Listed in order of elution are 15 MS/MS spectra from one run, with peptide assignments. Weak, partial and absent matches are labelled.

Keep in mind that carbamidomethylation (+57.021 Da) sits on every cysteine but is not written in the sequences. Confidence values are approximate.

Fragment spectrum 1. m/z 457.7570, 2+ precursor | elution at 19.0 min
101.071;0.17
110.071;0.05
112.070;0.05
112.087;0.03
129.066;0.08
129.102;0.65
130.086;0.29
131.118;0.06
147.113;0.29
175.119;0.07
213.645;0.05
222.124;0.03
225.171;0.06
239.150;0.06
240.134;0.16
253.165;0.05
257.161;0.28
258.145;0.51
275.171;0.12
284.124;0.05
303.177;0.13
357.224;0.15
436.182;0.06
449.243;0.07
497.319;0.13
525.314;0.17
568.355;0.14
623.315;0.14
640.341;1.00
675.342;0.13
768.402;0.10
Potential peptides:
  RLSPADQK 80%
  another sequence or form 20%
Ions assigned:
| m/z | ion |
|---|---|
| 101.071 | imm(Q) |
| 112.087 | imm(R-17) |
| 129.102 | y1-18 |
| 130.086 | y1-17 |
| 147.113 | y1 |
| 253.165 | b2-17 |
| 257.161 | y2-18 |
| 258.145 | y2-17 |
| 275.171 | y2 |
| 284.124 | internal PAD |
| 357.224 | b3 |
| 449.243 | prec-17^2 |
| 497.319 | a5 |
| 525.314 | b5 |
| 623.315 | b6-17 |
| 640.341 | b6 |
| 768.402 | b7 |

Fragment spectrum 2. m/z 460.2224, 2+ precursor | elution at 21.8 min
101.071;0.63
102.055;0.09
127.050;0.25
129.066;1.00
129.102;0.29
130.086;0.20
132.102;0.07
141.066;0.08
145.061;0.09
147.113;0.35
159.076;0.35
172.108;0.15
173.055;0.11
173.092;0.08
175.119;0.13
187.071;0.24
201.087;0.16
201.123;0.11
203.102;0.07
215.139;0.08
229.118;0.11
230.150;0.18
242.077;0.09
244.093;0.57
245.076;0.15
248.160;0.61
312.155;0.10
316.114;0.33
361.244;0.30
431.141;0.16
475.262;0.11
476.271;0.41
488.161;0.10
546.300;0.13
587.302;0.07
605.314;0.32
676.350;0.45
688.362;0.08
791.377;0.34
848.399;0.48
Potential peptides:
  ENAELESK 80%
  another sequence or form 20%
Ions assigned:
| m/z | ion |
|---|---|
| 102.055 | a1 |
| 129.102 | y1-18 |
| 130.086 | y1-17 |
| 147.113 | y1 |
| 244.093 | b2 |
| 476.271 | y4 |
| 587.302 | y5-18 |
| 605.314 | y5 |
| 676.350 | y6 |

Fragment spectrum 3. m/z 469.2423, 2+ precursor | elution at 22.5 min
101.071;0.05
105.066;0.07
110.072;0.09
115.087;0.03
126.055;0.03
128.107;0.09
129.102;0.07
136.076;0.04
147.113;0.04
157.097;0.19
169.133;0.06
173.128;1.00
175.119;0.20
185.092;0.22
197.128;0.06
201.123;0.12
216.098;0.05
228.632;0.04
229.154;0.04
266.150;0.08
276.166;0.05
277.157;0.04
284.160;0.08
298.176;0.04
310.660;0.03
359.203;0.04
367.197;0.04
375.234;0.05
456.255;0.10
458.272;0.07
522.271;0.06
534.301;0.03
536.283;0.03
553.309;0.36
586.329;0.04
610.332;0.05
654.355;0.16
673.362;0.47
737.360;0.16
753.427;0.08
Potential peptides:
  SISQM[+15.9949]VTR 80%
  another sequence or form 20%
Ions assigned:
| m/z | ion |
|---|---|
| 101.071 | imm(Q) |
| 173.128 | a2 |
| 175.119 | y1 |
| 201.123 | b2 |
| 276.166 | y2 |
| 375.234 | y3 |
| 458.272 | y4-64 |
| 522.271 | y4 |
| 586.329 | y5-64 |
| 673.362 | y6-64 |
| 737.360 | y6 |
Another precursor seems to contribute: SPVTPPPSR (2+), giving b2 185.092, b3 284.160, y3 359.203, y4 456.255, y5 553.309, y6 654.355, y7 753.427

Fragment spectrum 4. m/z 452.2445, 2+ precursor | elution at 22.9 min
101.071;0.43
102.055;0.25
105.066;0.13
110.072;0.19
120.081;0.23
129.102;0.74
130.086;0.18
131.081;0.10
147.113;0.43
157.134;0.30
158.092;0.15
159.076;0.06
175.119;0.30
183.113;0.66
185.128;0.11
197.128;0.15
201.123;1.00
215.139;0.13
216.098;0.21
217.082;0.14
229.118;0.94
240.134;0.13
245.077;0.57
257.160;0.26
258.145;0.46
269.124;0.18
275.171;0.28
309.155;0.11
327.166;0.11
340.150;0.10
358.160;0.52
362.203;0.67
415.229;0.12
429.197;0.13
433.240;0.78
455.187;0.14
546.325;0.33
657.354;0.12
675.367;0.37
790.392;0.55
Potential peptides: unknown

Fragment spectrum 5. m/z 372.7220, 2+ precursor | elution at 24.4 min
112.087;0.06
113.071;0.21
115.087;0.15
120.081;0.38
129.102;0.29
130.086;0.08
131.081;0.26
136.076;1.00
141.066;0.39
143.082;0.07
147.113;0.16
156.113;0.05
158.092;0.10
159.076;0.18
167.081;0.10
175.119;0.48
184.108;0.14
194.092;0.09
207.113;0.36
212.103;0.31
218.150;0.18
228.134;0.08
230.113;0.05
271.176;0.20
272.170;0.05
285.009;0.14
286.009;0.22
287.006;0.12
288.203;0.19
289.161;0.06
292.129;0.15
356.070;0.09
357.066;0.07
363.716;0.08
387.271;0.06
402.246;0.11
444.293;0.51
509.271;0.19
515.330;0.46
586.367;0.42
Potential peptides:
  GTAAGVLR 95%
Molecular formula: C31H57N11O10
Cleavages seen: 6 of 7
Source protein: Purine nucleoside phosphorylase (Synpcc7942_0346, Q31RE1)
Ions assigned:
| m/z | ion |
|---|---|
| 112.087 | imm(R-17) |
| 115.087 | internal AA-28 |
| 131.081 | a2 |
| 141.066 | b2-18 |
| 143.082 | internal AA |
| 158.092 | y1-17 |
| 159.076 | b2 |
| 175.119 | y1 |
| 212.103 | b3-18 |
| 228.134 | internal AGV |
| 230.113 | b3 |
| 271.176 | y2-17 |
| 288.203 | y2 |
| 363.716 | prec-18^2 |
| 387.271 | y3 |
| 444.293 | y4 |
| 515.330 | y5 |
| 586.367 | y6 |

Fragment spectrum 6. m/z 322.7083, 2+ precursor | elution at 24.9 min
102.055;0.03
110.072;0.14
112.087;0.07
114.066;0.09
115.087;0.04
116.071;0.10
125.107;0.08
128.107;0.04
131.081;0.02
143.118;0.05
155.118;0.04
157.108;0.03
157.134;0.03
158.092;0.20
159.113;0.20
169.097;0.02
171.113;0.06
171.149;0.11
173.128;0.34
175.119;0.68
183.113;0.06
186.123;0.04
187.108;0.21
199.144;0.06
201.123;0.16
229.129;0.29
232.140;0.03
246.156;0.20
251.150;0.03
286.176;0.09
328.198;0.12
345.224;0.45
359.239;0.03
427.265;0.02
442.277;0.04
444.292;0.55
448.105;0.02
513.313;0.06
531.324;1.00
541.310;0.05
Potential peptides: no peptide assigned

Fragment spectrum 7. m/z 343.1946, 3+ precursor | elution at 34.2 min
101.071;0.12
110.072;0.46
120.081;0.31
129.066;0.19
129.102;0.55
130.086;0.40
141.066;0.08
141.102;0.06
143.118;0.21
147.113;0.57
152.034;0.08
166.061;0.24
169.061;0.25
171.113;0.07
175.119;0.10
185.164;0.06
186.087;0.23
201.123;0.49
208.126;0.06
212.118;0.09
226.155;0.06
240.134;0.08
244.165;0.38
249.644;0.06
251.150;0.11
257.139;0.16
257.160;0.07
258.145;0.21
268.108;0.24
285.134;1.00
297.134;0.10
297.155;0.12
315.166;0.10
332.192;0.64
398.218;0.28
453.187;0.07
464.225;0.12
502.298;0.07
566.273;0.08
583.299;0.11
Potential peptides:
  FHLQGIGQK 95%
Molecular formula: C47H74N14O12
Cleavages seen: 6 of 8
Source protein: Phosphatidate cytidylyltransferase (Synpcc7942_1043, Q31PE6)
Ions assigned:
| m/z | ion |
|---|---|
| 101.071 | imm(Q) |
| 110.072 | imm(H) |
| 120.081 | imm(F) |
| 129.102 | y1-18 |
| 130.086 | y1-17 |
| 143.118 | internal GI-28 |
| 147.113 | y1 |
| 171.113 | internal GI |
| 186.087 | internal QG |
| 251.150 | internal HL |
| 257.139 | a2 |
| 257.160 | y2-18 |
| 258.145 | y2-17 |
| 285.134 | b2 |
| 315.166 | y3-17 |
| 332.192 | y3 |
| 398.218 | b3 |
| 502.298 | y5 |
| 566.273 | b5-17 |
| 583.299 | b5 |

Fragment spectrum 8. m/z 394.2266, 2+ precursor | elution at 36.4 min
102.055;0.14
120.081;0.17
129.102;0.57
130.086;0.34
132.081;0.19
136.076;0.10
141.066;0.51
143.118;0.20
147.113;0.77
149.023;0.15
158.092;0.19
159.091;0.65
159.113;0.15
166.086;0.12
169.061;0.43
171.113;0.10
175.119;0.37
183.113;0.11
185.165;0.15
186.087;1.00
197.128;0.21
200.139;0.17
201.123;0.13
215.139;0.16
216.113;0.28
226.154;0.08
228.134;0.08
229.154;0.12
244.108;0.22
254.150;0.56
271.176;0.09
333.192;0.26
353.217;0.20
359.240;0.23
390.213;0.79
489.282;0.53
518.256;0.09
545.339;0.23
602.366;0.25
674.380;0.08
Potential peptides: no reliable match

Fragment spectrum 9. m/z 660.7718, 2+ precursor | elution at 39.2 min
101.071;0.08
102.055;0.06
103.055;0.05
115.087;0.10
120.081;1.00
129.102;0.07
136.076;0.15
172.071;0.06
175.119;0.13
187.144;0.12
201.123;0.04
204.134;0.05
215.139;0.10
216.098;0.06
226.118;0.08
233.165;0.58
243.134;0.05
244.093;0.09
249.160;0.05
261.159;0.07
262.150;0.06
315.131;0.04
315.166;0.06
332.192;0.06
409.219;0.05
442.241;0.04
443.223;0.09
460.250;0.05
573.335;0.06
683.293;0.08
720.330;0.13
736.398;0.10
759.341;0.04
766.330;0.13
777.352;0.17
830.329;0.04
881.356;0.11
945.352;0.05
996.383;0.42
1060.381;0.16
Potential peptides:
  FIDDM[+15.9949]CNFSR 98%
Molecular formula: C55H81N15O19S2
Cleavages seen: 7 of 9
Source protein: SynR (synR, Q31KD0)
Ions assigned:
| m/z | ion |
|---|---|
| 120.081 | imm(F) |
| 175.119 | y1 |
| 233.165 | a2 |
| 261.159 | b2 |
| 262.150 | y2 |
| 409.219 | y3 |
| 683.293 | y5 |
| 766.330 | y6-64 |
| 830.329 | y6 |
| 881.356 | y7-64 |
| 945.352 | y7 |
| 996.383 | y8-64 |
| 1060.381 | y8 |

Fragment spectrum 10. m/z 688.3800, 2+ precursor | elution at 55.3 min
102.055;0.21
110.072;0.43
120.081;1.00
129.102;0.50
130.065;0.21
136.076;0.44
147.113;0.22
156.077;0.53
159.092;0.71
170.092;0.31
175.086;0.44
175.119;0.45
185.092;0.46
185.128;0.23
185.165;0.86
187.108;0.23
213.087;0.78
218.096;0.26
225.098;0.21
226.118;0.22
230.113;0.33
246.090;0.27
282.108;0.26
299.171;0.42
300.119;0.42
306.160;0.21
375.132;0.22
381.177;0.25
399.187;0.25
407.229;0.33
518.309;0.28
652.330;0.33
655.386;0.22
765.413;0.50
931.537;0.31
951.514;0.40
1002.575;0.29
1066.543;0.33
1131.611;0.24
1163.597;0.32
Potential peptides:
  VLPDSVIQETFK 95%
Molecular formula: C63H102N14O20
Cleavages seen: 6 of 11
Ions assigned:
| m/z | ion |
|---|---|
| 102.055 | imm(E) |
| 120.081 | imm(F) |
| 129.102 | y1-18 |
| 147.113 | y1 |
| 185.165 | a2 |
| 282.108 | internal PDS-18 |
| 300.119 | internal PDS |
| 399.187 | internal PDSV |
| 407.229 | b4-18 |
| 652.330 | y5 |
| 765.413 | y6 |
| 951.514 | y8 |
| 1066.543 | y9 |
| 1163.597 | y10 |

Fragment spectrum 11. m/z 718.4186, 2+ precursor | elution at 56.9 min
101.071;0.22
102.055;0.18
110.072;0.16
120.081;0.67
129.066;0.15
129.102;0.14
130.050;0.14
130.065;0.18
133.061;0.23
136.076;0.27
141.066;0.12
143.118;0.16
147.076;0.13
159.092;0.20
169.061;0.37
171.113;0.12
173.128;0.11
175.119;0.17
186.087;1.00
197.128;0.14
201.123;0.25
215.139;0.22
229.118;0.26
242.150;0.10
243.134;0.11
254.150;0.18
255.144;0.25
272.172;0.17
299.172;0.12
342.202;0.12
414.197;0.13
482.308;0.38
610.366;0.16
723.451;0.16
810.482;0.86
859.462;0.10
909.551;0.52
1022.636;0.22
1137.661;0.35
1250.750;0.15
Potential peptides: none found

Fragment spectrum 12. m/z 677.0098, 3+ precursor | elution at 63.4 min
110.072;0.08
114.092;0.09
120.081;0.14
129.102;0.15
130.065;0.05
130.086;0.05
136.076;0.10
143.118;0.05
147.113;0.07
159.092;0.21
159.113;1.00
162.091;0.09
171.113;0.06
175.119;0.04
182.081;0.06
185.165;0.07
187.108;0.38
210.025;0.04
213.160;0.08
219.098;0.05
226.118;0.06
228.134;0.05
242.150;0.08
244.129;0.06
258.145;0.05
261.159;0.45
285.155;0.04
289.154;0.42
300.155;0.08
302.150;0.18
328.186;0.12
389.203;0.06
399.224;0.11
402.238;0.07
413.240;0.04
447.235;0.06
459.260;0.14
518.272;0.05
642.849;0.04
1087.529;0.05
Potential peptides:
  SVAGLNASELHDVFAAWNK 90%
Molecular formula: C91H137N25O28
Cleavages seen: 7 of 18
Ions assigned:
| m/z | ion |
|---|---|
| 110.072 | imm(H) |
| 120.081 | imm(F) |
| 129.102 | y1-18 |
| 130.086 | y1-17 |
| 143.118 | internal VA-28 |
| 147.113 | y1 |
| 159.092 | imm(W) |
| 159.113 | a2 |
| 171.113 | internal VA |
| 187.108 | b2 |
| 228.134 | internal LN |
| 242.150 | internal AGL |
| 244.129 | y2-17 |
| 258.145 | b3 |
| 261.159 | y2 |
| 285.155 | internal GLN |
| 447.235 | y3 |
| 518.272 | y4 |
| 1087.529 | y9 |

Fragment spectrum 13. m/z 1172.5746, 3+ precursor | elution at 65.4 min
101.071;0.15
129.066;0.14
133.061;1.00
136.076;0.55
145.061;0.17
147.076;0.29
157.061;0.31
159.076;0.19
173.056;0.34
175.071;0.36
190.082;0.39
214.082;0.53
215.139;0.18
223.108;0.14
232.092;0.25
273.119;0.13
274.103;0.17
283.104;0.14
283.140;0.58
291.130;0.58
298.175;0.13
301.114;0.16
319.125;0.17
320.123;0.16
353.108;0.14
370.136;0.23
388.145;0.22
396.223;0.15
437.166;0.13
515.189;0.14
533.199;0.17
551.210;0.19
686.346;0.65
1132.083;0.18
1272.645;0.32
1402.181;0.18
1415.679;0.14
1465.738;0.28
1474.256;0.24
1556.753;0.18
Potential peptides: no reliable match

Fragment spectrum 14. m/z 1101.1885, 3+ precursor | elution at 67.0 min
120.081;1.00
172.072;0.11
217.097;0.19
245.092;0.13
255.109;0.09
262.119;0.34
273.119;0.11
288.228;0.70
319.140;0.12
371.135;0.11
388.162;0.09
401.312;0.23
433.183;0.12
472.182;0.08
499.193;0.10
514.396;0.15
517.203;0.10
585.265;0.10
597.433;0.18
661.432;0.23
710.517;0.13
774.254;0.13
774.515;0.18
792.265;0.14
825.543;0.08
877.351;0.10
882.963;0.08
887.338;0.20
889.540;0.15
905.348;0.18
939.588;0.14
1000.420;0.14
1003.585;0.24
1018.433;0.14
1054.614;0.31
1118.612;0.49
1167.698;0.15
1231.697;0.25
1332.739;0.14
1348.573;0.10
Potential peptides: unidentified

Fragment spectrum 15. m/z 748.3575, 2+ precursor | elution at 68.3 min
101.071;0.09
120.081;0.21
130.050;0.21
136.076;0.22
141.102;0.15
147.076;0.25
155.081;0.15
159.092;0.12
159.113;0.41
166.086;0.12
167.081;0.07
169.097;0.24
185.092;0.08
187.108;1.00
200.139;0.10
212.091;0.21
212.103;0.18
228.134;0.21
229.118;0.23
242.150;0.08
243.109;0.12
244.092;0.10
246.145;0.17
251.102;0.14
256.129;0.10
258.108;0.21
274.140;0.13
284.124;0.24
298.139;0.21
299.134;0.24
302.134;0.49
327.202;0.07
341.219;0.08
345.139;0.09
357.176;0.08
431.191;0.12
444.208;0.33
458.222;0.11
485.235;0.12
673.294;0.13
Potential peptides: no peptide assigned

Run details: The sample is from Synechococcus elongatus PCC 7942 = FACHB-805. Sample details: strain: PCC 7942; material: isolated thylakoid membranes; genotype: wild type; medium: BG11; treatment: growth light (40 µmol photons m-2 s-1); time: 14 days. enzyme=trypsin. The mass spectrometer was Q Exactive.